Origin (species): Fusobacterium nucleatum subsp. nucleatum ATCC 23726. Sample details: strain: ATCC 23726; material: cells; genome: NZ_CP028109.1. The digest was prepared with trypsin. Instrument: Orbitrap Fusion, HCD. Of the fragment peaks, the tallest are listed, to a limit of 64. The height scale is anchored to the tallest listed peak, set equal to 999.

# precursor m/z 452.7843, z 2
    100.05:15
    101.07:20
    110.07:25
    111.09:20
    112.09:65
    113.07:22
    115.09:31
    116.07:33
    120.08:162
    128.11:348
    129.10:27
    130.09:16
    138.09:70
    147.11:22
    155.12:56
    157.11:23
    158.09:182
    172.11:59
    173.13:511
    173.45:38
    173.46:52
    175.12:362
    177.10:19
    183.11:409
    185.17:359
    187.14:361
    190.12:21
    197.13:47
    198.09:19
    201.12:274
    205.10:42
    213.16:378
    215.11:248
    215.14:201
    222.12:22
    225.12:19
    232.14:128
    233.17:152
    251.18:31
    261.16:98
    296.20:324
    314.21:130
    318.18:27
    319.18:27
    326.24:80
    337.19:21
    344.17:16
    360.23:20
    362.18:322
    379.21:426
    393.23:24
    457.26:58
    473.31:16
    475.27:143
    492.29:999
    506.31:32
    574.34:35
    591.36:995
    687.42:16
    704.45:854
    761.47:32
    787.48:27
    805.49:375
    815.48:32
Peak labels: 112.09 = immonium R-NH3, 120.08 = immonium F, 157.11 = y1-H2O, 158.09 = y1-NH3, 173.13 = a2, 175.12 = y1, 177.10 = int(FG-CO), 183.11 = b2-H2O, 185.17 = int(LV-CO), 187.14 = int(TL-CO), 197.13 = int(TL-H2O), 201.12 = b2, 205.10 = int(FG), 213.16 = int(LV), 215.11 = y2-NH3, 215.14 = int(TL), 232.14 = y2, 233.17 = int(LF-CO), 261.16 = int(LF), 296.20 = b3-H2O, 314.21 = b3, 318.18 = int(LFG), 326.24 = int(LVL), 360.23 = int(VLF), 362.18 = y3-NH3, 379.21 = y3, 473.31 = int(LVLF), 475.27 = y4-NH3, 492.29 = y4, 574.34 = y5-NH3, 591.36 = y5, 687.42 = y6-NH3, 704.45 = y6, 787.48 = y7-H2O, 805.49 = y7
Hits:
1. VTLVLFGR (99%)
Modified residues: none; Bonds covered: 7 of 7; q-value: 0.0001; Measured neutral mass: 903.554 Da